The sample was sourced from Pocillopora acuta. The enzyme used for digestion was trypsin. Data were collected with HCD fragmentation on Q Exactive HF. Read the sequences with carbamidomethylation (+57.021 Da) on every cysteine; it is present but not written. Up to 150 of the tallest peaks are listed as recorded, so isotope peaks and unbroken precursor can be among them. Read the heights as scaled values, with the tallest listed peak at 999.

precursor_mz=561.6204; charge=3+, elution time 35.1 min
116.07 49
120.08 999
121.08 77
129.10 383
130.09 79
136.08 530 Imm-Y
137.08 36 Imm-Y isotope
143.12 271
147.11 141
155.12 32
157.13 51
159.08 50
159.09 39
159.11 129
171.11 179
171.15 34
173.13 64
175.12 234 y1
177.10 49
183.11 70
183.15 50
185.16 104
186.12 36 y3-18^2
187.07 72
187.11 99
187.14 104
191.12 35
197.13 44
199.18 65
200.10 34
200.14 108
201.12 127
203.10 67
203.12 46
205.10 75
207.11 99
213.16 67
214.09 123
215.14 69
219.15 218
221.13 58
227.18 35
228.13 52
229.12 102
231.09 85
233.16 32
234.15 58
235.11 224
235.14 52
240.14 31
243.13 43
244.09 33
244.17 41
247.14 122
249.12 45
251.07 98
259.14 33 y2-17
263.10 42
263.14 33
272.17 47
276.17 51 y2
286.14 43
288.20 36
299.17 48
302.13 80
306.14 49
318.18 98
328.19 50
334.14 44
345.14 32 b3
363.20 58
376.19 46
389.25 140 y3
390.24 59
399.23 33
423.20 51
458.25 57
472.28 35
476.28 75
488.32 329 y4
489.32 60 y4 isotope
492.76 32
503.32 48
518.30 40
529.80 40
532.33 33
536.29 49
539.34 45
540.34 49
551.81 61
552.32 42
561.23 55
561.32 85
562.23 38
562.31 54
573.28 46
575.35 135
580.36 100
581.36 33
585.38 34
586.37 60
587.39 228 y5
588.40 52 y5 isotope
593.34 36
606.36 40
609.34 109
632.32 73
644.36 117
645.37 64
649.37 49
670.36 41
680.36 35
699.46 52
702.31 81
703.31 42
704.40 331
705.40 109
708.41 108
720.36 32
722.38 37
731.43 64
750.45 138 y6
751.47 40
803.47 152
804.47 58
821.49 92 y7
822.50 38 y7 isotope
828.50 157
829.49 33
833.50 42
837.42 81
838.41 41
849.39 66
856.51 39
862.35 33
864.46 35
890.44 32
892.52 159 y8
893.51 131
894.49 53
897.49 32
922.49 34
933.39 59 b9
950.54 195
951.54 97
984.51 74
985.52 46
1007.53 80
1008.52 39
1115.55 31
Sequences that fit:
#1 TDQIM[Oxidation]ADAAYVVLTR (prob. 99%)
Formula: C72H119N19O25S | Monoisotopic mass: 1681.8345 Da | Mass error: +2.9 ppm | Matched intensity: 18% | Bonds covered: 9 of 14 | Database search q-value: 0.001 | Protein: Hydroxysteroid dehydrogenase-like protein 2 (PMEA_00029647, A0AAU9XUB0) | Order not fixed by the main ion series: T1-Q3, I4-D7
Likely co-fragmented peptide: AVFVEVLTSR [z=2] - 171.11: b2, 318.18: b3, 363.20: y3, 476.28: y4, 575.35: y5, 704.40: y6, 803.47: y7